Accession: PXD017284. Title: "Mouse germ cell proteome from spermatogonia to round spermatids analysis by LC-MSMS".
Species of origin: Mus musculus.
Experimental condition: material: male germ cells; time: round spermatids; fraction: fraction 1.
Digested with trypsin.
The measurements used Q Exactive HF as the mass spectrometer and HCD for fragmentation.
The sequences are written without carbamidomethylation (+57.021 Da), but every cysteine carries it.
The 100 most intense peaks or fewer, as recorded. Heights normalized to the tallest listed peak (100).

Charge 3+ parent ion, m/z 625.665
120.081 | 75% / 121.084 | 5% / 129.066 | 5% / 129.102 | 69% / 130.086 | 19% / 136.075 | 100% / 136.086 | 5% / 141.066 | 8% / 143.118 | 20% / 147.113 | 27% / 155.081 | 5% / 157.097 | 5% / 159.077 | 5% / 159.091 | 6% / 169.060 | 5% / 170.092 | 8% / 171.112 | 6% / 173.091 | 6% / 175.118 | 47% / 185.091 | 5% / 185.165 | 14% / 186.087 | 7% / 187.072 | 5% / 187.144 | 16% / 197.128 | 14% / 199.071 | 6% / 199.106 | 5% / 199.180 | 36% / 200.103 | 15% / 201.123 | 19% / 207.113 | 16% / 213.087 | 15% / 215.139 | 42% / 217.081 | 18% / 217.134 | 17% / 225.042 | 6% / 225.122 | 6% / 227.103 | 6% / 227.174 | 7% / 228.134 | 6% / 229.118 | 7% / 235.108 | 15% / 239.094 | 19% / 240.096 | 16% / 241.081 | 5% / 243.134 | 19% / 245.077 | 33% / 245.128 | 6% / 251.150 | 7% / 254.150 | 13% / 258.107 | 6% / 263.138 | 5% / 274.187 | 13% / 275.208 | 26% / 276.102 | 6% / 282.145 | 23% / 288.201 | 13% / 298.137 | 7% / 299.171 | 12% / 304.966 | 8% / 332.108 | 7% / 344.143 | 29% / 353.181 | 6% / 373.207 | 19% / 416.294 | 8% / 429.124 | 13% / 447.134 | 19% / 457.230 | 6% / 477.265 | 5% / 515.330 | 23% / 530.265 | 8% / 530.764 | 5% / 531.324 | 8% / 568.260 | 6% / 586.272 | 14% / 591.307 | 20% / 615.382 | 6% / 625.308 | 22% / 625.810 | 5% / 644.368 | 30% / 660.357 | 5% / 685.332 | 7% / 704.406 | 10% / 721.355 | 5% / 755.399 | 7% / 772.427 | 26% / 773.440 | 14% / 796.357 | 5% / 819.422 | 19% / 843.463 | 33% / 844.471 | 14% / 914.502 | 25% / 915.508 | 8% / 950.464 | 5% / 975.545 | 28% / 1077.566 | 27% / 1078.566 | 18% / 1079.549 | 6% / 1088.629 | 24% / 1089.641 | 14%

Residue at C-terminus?
Arginine, written R.

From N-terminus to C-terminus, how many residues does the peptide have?
16 residues in total.

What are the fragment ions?
175.118 y1 +R; 288.201 y2 +I; 515.330 y4 +NL; 644.368 y5 +E; 772.427 y6 +Q; 843.463 y7 +A; 914.502 y8 +A; 1077.566 y9 +Y; 243.134 b2 +EL; 457.230 b4 +VN[+0.9840]; 586.272 b5 +E; 685.332 b6 +V; 755.399 y6-NH3; 225.122 b2-H2O; 568.260 b5-H2O; 215.139 a2; 344.143 int. VN[+0.9840]E; 136.075 Y immonium; 844.471 y7 isotope; 915.508 y8 isotope; 1078.566 y9 isotope

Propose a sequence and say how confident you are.
1. ELVN[+0.9840]EVIYAAQENLIR (confidence 0.98)